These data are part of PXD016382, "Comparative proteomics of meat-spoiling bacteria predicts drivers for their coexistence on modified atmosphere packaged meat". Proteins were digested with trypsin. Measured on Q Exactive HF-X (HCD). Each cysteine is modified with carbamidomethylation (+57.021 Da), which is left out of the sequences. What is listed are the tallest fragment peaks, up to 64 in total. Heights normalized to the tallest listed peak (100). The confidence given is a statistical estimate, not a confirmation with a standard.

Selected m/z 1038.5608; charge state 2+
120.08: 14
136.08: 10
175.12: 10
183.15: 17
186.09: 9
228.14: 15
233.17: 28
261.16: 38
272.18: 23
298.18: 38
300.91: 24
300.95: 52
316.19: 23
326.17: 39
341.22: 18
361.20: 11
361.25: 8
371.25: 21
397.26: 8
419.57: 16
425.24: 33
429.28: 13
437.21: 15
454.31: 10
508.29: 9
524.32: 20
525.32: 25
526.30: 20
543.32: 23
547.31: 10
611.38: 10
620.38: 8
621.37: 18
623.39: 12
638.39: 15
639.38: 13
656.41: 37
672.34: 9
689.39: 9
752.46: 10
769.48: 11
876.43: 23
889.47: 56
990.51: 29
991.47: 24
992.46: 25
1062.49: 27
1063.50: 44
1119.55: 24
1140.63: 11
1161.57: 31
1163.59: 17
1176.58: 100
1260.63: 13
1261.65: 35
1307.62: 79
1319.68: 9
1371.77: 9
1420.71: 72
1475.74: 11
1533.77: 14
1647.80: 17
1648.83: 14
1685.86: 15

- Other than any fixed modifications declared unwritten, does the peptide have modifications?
  No reportable modification.

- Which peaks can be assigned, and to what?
  175.12 = y1 +R; 361.20 = y2 +W; 547.31 = y4 +SV; 889.47 = y8; 990.51 = y9 +T; 1119.55 = y10 +E; 1176.58 = y11 +G; 1307.62 = y12 +M; 1420.71 = y13 +I; 1533.77 = y14 +I; 316.19 = b3 +TTL; 429.28 = b4 +L; 543.32 = b5 +N; 656.41 = b6 +I; 769.48 = b7 +I; 298.18 = b3-H2O; 525.32 = b5-H2O; 526.30 = b5-NH3; 638.39 = b6-H2O; 639.38 = b6-NH3; 752.46 = b7-NH3; 341.22 = int LLN

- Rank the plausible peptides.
  TTLLNIIMGETPTSGSVWR 99%
Another precursor seems to contribute: FLEPIDVVVADGFGEDVPR [z=2] - 261.16 = b2; 272.18 = y2; 371.25 = y3; 672.34 = y6; 876.43 = y8; 1062.49 = y10; 1161.57 = y11